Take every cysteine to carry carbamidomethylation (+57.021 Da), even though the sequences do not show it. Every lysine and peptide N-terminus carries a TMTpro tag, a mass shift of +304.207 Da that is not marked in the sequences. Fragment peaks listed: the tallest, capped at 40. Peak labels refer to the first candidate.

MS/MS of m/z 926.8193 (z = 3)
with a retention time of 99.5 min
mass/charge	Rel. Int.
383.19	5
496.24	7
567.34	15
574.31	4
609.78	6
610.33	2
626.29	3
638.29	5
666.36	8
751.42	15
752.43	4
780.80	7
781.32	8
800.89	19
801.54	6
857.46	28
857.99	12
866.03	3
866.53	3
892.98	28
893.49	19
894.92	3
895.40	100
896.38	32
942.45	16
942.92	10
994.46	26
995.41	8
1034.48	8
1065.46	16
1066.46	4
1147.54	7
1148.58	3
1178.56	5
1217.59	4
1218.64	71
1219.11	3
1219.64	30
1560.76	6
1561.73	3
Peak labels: 626.29 [y5], 895.40 [y8 +PAT], 994.46 [y9 +V], 1065.46 [y10 +A], 1178.56 [y11 +I], 1560.76 [y15], 780.80 [y15^2], 638.29 [b3 +DAF], 751.42 [b4 +L], 1034.48 [b7 +PAD], 1147.54 [b8 +L], 574.31 [b8^2], 1218.64 [b9 +A], 609.78 [b9^2], 800.89 [b13^2], 857.46 [b14^2 +I], 892.98 [b15^2 +A], 942.45 [b16^2 +V], 610.33 [a3], 752.43 [b4 iso1], 896.38 [y8 iso1], 995.41 [y9 iso1], 1066.46 [y10 iso1], 1148.58 [b8 iso1], 1561.73 [y15 iso1]
Peptide: DAFLPADLAPGDLIAVPATGAYCR, highly likely, 90%
Mods: only the fixed ones
Error: -0.8 ppm
Matched intensity: 76%
Cleavages seen: 10 of 23
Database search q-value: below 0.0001
Taxon: Streptomyces formicae
Neutral mass: 2777.436 Da

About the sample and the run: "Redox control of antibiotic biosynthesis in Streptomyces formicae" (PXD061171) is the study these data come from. The biological material was derived from Streptomyces formicae. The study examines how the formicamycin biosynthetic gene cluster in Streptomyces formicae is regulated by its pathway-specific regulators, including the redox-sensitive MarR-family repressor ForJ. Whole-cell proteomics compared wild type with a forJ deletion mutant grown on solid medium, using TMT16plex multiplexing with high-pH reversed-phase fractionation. Experimental condition: material: whole-cell biomass; medium: SFM agar; time: 5 days growth. The digest was prepared with trypsin. Data were collected with CID fragmentation on Orbitrap Eclipse. Fragment tolerance: 0.5 m/z.